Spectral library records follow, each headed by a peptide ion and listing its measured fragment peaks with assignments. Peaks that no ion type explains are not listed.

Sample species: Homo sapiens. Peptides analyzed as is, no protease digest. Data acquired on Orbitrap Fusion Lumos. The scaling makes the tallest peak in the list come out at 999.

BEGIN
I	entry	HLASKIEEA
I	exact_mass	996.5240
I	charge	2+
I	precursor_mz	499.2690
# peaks
102.0554(13) [E immonium]
110.0718(149) [H immonium]
201.0878(74) [y2-H2O+]
219.0985(17) [y2+]
223.1563(167) [a2+]
241.0828(31) [internal EE-H2O]
243.1349(13) [internal IE]
251.1512(218) [b2+]
259.0934(18) [internal EE]
287.1726(24) [internal ASK]
304.1780(22) [b3-H2O+]
322.1886(22) [b3+]
330.1309(15) [y3-H2O+]
400.2572(52) [internal LASK]
409.2212(22) [b4+]
537.3167(52) [b5+]
589.3221(13) [y5+]
622.4072(26) [a6+]
632.3904(95) [b6-H2O+]
650.4012(47) [b6+]
658.3438(46) [y6-H2O+]
676.3541(49) [y6+]
729.3812(29) [y7-H2O+]
747.3918(269) [y7+]
751.4496(50) [a7+]
761.4339(33) [b7-H2O+]
779.4445(129) [b7+]
842.4658(14) [y8-H2O+]
860.4759(122) [y8+]
880.4917(70) [a8+]
890.4759(23) [b8-H2O+]
908.4860(116) [b8+]
997.5344(999) [precursor+]
END
Estimated confidence: 99%

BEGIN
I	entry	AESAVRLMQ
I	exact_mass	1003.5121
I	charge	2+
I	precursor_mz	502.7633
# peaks
102.0553(15) [E immonium]
147.0768(28) [y1+]
173.0927(103) [a2+]
201.0876(71) [b2+]
278.1179(22) [y2+]
547.3042(37) [y4+]
614.3281(30) [b6+]
699.4172(29) [a7+]
727.4127(81) [b7+]
787.4163(81) [y7-NH3+]
804.4427(596) [y7+]
858.4547(121) [b8+]
915.4730(116) [y8-H2O+]
933.4863(171) [y8+]
1004.5231(999) [precursor+]
END
Estimated confidence: 99%

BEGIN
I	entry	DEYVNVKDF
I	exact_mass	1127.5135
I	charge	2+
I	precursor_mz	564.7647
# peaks
102.0554(39) [E immonium]
120.0813(156) [F immonium]
136.0763(651) [Y immonium]
166.0871(90) [y1+]
186.1244(77) [internal VN-CO]
214.1196(157) [internal VN]
217.0829(799) [a2+]
228.1716(109) [internal VK]
235.1450(225) [internal YV-CO]
244.1301(38) [internal KD]
245.0777(999) [b2+]
263.1037(20) [y2-H2O+]
263.1400(113) [internal YV]
281.1143(103) [y2+]
313.1883(94) [internal VNV]
342.2148(57) [internal NVK]
343.1990(35) [internal VKD]
377.1836(194) [internal YVN]
380.1469(21) [a3+]
390.1314(58) [b3-H2O+]
408.1417(460) [b3+]
409.2097(683) [y3+]
441.2838(42) [internal VNVK]
457.2425(194) [internal NVKD]
476.2522(112) [internal YVNV]
507.2106(73) [b4+]
508.2783(224) [y4+]
604.2273(24) [b5-NH3+]
604.3112(27) [y5-H2O+]
605.2952(70) [y5-NH3+]
621.2538(42) [b5+]
622.3218(959) [y5+]
703.3779(34) [y6-H2O+]
704.3638(26) [y6-NH3+]
720.3220(60) [b6+]
721.3909(783) [y6+]
866.4427(32) [y7-H2O+]
867.4299(33) [y7-NH3+]
884.4546(991) [y7+]
963.4451(141) [b8+]
END
Estimated confidence: 99%